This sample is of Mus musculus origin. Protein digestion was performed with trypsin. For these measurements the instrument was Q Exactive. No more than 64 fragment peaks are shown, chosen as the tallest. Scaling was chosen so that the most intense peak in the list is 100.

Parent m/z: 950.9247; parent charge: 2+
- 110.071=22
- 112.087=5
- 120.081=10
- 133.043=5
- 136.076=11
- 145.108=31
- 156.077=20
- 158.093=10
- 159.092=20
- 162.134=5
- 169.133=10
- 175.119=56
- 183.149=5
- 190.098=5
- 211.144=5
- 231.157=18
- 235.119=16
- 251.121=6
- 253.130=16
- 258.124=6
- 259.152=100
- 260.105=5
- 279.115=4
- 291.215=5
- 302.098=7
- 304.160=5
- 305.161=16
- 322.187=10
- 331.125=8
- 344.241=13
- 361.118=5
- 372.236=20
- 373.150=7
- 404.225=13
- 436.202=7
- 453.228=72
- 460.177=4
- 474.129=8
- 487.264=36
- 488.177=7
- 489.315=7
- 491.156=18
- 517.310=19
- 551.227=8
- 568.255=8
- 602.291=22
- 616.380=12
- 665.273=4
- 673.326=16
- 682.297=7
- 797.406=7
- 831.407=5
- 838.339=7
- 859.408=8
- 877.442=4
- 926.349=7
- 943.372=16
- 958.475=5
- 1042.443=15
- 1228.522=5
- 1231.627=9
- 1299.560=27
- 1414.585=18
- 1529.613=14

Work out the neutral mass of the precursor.
Using (m/z − 1.00728) × 2, the mass is 1899.835 Da.

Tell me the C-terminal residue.
Arginine, R.

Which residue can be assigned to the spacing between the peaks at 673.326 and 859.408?
Observed 186.082, residue mass 186.079, matched to tryptophan (W).

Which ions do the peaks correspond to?
ion	m/z
y1 +R	175.119
y2 +F	322.187
y3 +M	453.228
y4 +D	568.255
y5 +N	682.297
y7 +C[Carbamidomethyl]T	943.372
y8 +V	1042.443
y9 +W	1228.522
y10 +A	1299.560
y11 +D	1414.585
y12 +N[Deamidated]	1529.613
b1 +[iTRAQ4plex]-N	259.152
b2 +I	372.236
b3 +N[Deamidated]	487.264
b4 +D	602.291
b5 +A	673.326
b6 +W	859.408
b7 +V	958.475
y1-NH3	158.093
y2-NH3	305.161
y3-NH3	436.202
y4-NH3	551.227
y5-NH3	665.273
y7-NH3	926.349
a1	231.157
a2	344.241
a6	831.407
MF-CO internal	251.121
AW internal	258.124
VC[Carbamidomethyl] internal	260.105
MF internal	279.115
N[Deamidated]DA internal	302.098
TND internal	331.125
NDM internal	361.118
DAW internal	373.150
N[Deamidated]DAW internal	488.177
C[Carbamidomethyl]TND internal	491.156
immonium R-NH3	112.087
immonium F	120.081
immonium C(cam)	133.043
immonium W	159.092
cleaved tag	145.108

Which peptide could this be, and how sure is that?
[iTRAQ4plex]-NIN[Deamidated]DAWVC[Carbamidomethyl]TNDMFR
Est. probability: 99%

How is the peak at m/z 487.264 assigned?
The ion at m/z 487.264 is b3, corresponding to the first 3 residues (NIN), charge 1+.